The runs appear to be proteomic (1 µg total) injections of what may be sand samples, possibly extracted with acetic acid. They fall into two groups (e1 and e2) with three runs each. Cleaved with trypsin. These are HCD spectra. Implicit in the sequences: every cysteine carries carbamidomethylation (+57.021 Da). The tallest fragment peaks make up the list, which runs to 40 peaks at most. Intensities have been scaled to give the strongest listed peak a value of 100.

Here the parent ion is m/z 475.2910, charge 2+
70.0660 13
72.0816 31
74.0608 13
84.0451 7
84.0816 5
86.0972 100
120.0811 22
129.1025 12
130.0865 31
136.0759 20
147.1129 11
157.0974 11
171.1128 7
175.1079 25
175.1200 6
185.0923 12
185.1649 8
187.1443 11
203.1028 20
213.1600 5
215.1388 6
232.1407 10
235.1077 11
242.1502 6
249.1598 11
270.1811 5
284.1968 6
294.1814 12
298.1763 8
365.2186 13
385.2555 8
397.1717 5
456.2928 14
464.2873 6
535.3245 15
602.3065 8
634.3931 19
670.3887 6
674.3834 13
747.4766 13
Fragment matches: 72.0816 immonium V, 74.0608 a1, 84.0816 immonium K-NH3, 86.0972 immonium L/I, 120.0811 immonium F, 129.1025 y1-H2O, 130.0865 y1-NH3, 147.1129 y1, 171.1128 int(VA), 175.1079 a2, 185.0923 b2-H2O, 185.1649 int(IV-CO), 187.1443 int(TI-CO), 203.1028 b2, 213.1600 int(IV), 215.1388 int(TI), 242.1502 int(AVA), 270.1811 int(VAV), 284.1968 int(IVA), 294.1814 y2, 298.1763 b3-H2O, 365.2186 y3, 464.2873 y4, 535.3245 y5, 634.3931 y6, 747.4766 y7
Assignment: TTIVAVAFK (confident)
PTMs: none
Molecular formula: C45H76N10O12
Calculated monoisotopic mass: 948.5644 Da
Matched intensity: 75%
Specificity: one end was not made by the enzyme